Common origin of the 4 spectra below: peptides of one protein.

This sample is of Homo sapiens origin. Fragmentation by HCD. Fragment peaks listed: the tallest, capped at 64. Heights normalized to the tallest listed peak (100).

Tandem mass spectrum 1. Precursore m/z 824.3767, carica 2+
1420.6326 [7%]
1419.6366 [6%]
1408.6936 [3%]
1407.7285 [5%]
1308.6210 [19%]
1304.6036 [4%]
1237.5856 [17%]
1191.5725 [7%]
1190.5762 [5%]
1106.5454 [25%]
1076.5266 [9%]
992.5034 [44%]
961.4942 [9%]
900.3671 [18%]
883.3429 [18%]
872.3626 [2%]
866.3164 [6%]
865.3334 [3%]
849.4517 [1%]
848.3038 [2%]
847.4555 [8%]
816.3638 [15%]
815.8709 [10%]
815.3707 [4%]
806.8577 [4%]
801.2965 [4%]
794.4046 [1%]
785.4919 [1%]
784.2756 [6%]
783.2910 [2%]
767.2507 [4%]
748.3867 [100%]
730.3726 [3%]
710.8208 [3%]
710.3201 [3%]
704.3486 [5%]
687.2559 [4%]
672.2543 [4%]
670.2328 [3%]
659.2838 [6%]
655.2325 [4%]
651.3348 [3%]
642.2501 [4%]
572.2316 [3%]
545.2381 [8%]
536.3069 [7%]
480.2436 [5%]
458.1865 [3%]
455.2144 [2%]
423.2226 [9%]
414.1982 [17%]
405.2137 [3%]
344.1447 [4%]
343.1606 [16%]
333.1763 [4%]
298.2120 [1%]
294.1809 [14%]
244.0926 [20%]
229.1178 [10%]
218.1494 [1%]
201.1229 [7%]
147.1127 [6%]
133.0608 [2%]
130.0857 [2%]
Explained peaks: y1 at 147.1127, y2 at 294.1809, y3 at 423.2226, y4 at 536.3069, y5 at 651.3348, y6 at 748.3867, y7 at 847.4555, y8 at 961.4942, y9 at 1076.5266, y10 at 1190.5762, y11 at 1304.6036, y12 at 1419.6366, y12(2+) at 710.3201, b2 at 229.1178, b3 at 344.1447, b4 at 458.1865, b5 at 572.2316, b6 at 687.2559, b7 at 801.2965, b8 at 900.3671, y1-NH3 at 130.0857, y3-H2O at 405.2137, y6-H2O at 730.3726, b6-NH3 at 670.2328, b7-H2O at 783.2910, b7-NH3 at 784.2756, b8-NH3 at 883.3429, a2 at 201.1229, precursor-H2O(2+) at 815.3707, precursor-NH3(2+) at 815.8709, PDLE internal at 455.2144, y12(2+)+i at 710.8208, y10+i at 1191.5725, y12+i at 1420.6326
Interpretation: VEDNNDNVPDLEFK, 99%

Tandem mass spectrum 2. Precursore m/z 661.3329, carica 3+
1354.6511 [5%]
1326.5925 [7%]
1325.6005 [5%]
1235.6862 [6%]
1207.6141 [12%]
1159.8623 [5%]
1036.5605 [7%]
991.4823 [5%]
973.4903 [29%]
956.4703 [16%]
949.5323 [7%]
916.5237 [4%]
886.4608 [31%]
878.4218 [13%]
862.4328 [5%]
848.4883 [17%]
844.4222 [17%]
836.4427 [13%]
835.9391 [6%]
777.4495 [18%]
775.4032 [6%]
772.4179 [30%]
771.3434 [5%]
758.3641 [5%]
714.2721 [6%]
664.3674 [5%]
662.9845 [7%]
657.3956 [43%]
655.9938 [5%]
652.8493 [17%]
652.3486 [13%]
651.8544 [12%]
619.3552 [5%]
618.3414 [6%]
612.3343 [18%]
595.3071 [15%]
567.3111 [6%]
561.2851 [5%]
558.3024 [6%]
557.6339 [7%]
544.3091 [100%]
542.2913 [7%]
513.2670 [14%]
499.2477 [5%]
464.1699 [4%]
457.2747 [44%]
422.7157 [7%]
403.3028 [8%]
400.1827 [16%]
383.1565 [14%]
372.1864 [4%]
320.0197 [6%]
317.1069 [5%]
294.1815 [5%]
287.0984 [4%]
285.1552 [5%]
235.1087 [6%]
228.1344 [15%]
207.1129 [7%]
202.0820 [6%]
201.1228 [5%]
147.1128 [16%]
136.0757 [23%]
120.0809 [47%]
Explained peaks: y1 at 147.1128, y4 at 457.2747, y5 at 544.3091, y6 at 657.3956, y7 at 772.4179, y8 at 886.4608, y9 at 973.4903, b2 at 228.1344, b3 at 285.1552, b4 at 400.1827, b5 at 513.2670, b6 at 612.3343, b7 at 775.4032, b8 at 862.4328, b12 at 1325.6005, y9-NH3 at 956.4703, b4-NH3 at 383.1565, b6-NH3 at 595.3071, b7-NH3 at 758.3641, b8-H2O at 844.4222, b9-H2O at 991.4823, a4 at 372.1864, IS internal at 201.1228, SN internal at 202.0820, SF-CO internal at 207.1129, SF internal at 235.1087, NGD internal at 287.0984, SND internal at 317.1069, imm F at 120.0809, imm Y at 136.0757, b12+i at 1326.5925
Interpretation: LNGDIVYSFSNDISPNVK, 99%

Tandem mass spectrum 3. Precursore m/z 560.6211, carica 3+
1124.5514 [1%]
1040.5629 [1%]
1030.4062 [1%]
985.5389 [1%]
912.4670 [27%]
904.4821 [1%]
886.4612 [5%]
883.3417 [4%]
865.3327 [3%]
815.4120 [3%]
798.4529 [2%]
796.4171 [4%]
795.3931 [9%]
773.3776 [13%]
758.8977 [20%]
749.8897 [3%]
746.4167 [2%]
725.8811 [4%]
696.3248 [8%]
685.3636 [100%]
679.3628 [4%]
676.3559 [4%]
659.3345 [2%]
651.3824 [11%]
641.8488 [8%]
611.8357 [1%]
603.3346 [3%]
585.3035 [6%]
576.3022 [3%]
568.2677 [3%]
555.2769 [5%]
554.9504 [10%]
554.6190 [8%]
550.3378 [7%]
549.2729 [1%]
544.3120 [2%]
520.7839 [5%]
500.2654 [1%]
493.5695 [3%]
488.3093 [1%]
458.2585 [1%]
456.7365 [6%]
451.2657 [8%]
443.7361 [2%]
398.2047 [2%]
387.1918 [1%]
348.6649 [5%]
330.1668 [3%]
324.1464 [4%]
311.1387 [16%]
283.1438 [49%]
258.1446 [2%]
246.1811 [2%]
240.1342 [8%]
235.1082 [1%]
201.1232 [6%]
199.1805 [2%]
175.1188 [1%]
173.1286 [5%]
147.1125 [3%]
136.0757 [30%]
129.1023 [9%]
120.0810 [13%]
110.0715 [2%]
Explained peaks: y1 at 147.1125, y2 at 246.1811, y4 at 488.3093, y5 at 603.3346, y7 at 815.4120, y8 at 912.4670, y8(2+) at 456.7365, y9 at 1040.5629, y9(2+) at 520.7839, y10(2+) at 585.3035, y11(2+) at 641.8488, y12(2+) at 685.3636, y13(2+) at 758.8977, b2 at 311.1387, y1-H2O at 129.1023, y10-H2O(2+) at 576.3022, y12-H2O(2+) at 676.3559, y13-H2O(2+) at 749.8897, a2 at 283.1438, precursor-H2O(3+) at 554.6190, precursor-NH3(3+) at 554.9504, SL-CO internal at 173.1286, SL internal at 201.1232, FS internal at 235.1082, EK-H2O internal at 240.1342, EK internal at 258.1446, SLE internal at 330.1668, SLEK internal at 458.2585, imm F at 120.0810, imm Y at 136.0757
Interpretation: YFSLEKPPDDELVK, 99%

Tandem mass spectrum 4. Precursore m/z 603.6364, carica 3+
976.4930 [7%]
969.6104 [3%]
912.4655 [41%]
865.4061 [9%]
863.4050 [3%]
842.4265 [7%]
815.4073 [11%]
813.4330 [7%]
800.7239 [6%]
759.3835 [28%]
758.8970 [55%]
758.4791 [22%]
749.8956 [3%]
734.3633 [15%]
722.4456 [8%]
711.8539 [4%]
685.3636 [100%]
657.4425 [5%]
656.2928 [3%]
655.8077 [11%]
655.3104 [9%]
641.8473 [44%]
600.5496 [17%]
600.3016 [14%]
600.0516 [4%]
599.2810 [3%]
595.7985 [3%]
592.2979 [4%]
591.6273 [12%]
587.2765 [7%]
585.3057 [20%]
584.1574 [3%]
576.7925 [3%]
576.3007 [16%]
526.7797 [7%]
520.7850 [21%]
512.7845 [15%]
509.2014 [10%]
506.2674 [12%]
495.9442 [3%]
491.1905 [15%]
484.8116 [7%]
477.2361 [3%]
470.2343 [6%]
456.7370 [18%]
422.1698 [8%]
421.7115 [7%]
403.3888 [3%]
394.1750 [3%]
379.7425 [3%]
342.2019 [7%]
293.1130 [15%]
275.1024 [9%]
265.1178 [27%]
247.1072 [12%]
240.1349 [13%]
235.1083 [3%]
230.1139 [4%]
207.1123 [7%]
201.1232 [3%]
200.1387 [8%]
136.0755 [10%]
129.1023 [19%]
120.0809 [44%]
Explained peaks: y7 at 815.4073, y8 at 912.4655, y8(2+) at 456.7370, y9(2+) at 520.7850, y10(2+) at 585.3057, y11(2+) at 641.8473, y12(2+) at 685.3636, y13(2+) at 758.8970, y13(3+) at 506.2674, b2 at 293.1130, y1-H2O at 129.1023, y10-H2O(2+) at 576.3007, y10-NH3(2+) at 576.7925, y13-H2O(2+) at 749.8956, b2-H2O at 275.1024, b3-H2O at 422.1698, b4-H2O at 509.2014, a2 at 265.1178, SL internal at 201.1232, FS-CO internal at 207.1123, FS internal at 235.1083, ELV internal at 342.2019, FSLE internal at 477.2361, imm F at 120.0809, imm Y at 136.0755
Interpretation: EYFSLEKPPDDELVK, 99%

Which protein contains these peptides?
Protocadherin alpha-4 (PCDHA4, Q9UN74).

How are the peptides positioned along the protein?
EYFSLEKPPDDELVK (176-190), YFSLEKPPDDELVK (177-190), LNGDIVYSFSNDISPNVK (273-290), VEDNNDNVPDLEFK (340-353).

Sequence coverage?
Out of 947 residues, 47; that is 5%.